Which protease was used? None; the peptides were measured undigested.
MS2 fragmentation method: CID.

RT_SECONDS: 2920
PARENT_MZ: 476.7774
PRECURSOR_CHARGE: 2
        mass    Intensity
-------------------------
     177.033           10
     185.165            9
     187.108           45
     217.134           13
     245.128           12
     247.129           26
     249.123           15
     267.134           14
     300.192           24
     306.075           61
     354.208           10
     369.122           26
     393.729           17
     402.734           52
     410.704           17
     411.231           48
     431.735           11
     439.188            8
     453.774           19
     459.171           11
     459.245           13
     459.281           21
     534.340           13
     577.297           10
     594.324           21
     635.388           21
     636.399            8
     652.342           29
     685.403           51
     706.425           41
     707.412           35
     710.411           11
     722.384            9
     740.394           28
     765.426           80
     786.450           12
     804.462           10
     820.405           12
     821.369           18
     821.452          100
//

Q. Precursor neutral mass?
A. A neutral mass of 951.540 Da follows from (m/z − 1.00728) × 2.

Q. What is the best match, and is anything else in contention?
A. {"VLAHITADI": "99%"}

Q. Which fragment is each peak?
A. a2 185.165, y2 247.129, b8 2+ 411.231, b5 534.340, b6 635.388, b7 706.425, y7-H2O 722.384, y7 740.394, b8 821.452
Probable second peptide in the scan: FPIQAKTF, 2+, precursor 476.27. Ions: b2 245.128, y2 267.134, y5 594.324, b6 685.403, y6 707.412, b7 786.450, y7 804.462